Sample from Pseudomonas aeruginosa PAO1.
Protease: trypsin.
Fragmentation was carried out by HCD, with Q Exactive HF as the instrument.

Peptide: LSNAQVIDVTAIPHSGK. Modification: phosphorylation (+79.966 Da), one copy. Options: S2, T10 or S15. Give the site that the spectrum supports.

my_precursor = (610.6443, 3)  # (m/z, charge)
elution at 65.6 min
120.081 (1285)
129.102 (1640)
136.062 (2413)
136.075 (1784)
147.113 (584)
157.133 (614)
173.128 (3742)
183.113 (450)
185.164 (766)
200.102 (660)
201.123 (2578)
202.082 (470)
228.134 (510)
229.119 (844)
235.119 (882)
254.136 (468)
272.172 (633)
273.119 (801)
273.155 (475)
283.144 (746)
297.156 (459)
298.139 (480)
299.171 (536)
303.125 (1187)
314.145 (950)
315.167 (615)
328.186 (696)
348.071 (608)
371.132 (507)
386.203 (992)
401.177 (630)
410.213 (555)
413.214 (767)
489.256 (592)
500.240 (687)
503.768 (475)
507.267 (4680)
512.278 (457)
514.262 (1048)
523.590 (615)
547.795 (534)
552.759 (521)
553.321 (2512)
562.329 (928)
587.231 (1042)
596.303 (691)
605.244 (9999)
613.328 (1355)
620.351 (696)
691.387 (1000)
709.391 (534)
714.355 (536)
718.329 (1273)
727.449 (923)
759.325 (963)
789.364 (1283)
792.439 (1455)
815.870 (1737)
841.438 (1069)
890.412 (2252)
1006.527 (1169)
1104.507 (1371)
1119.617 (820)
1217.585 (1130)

The residue carrying it is S15: LSNAQVIDVTAIPHS[Phospho]GK. The assignment to S15 agrees with y5 at 605.244, y6 at 718.329 and y7 at 789.364, while the assignment to T10 does not. The ions b2 at 201.123, y5 at 605.244 and y8 at 890.412 fit S15 and not S2.

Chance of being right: 0.99
Fragment ions: 147.11 is y1, 371.13 is y3, 605.24 is y5, 303.13 is y5^2, 718.33 is y6, 789.36 is y7, 890.41 is y8, 1104.51 is y10, 552.76 is y10^2, 1217.59 is y11, 201.12 is b2, 315.17 is b3, 386.20 is b4, 514.26 is b5, 613.33 is b6, 841.44 is b8, 129.10 is y1-H2O, 273.16 is y3-H3PO4, 410.21 is y4-H3PO4, 507.27 is y5-H3PO4, 587.23 is y5-H2O, 254.14 is y5-H3PO4^2, 620.35 is y6-H3PO4, 691.39 is y7-H3PO4, 792.44 is y8-H3PO4, 1006.53 is y10-H3PO4, 503.77 is y10-H3PO4^2, 1119.62 is y11-H3PO4, 714.36 is y13-NH3^2, 183.11 is b2-H2O, 297.16 is b3-H2O, 298.14 is b3-NH3, 596.30 is b6-NH3, 709.39 is b7-NH3, 173.13 is a2, 200.10 is int AQ, 202.08 is int SN, 228.13 is int QV, 229.12 is int ID, 235.12 is int PH, 273.12 is int SNA, 299.17 is int AQV, 314.15 is int NAQ, 328.19 is int VID, 401.18 is int SNAQ, 413.21 is int NAQV